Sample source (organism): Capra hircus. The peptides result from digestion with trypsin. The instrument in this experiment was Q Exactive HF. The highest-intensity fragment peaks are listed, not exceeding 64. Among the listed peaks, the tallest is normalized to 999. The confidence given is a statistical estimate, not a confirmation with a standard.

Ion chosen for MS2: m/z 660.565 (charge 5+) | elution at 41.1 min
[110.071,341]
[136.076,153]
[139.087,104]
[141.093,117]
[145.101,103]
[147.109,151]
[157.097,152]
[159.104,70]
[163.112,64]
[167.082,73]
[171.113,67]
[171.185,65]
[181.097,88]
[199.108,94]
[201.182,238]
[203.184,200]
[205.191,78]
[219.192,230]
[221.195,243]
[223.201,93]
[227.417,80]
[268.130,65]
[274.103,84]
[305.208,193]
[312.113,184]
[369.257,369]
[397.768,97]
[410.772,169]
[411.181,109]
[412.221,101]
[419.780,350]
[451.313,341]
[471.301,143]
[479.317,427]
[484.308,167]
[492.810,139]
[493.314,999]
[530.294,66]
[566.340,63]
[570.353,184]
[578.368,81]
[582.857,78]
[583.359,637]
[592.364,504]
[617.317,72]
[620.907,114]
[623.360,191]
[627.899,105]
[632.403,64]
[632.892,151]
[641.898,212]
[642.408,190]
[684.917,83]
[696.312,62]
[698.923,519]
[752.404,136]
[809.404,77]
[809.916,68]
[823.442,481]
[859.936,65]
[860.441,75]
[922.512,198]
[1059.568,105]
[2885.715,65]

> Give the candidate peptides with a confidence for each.
#1 (itraq8)-K(itraq8)TFPTVNPSTGDVIC(pam)HVAEGDK(itraq8)	0.90

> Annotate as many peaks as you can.
451.313 = y1 | 566.340 = y2 | 623.360 = y3 | 752.404 = y4 | 823.442 = y5 | 412.221 = y5++ | 922.512 = y6 | 1059.568 = y7 | 530.294 = y7++ | 617.317 = y8++ | 809.404 = y12++ | 859.936 = y13++ | 369.257 = b1++ | 419.780 = b2++ | 493.314 = b3++ | 592.364 = b5++ | 641.898 = b6++ | 698.923 = b7++ | 410.772 = b2-H2O++ | 484.308 = b3-H2O++ | 583.359 = b5-H2O++ | 632.892 = b6-H2O++ | 181.097 = PT-H2O internal | 199.108 = PT internal | 274.103 = TGD internal | 411.181 = C(pam)HV internal | 110.071 = immonium H | 305.208 = tag ion | 860.441 = y13++ isotope

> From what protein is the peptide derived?
aldehyde dehydrogenase (NAD(+)) (ALDH2, A0A8C2RNY7), residues 55 to 76.

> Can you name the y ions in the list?
y1, y2, y3, y4, y5, y6, y7, y8, y12 and y13.

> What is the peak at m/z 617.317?
m/z 617.317: y8++, the last 8 residues (CHVAEGDK), charge 2+.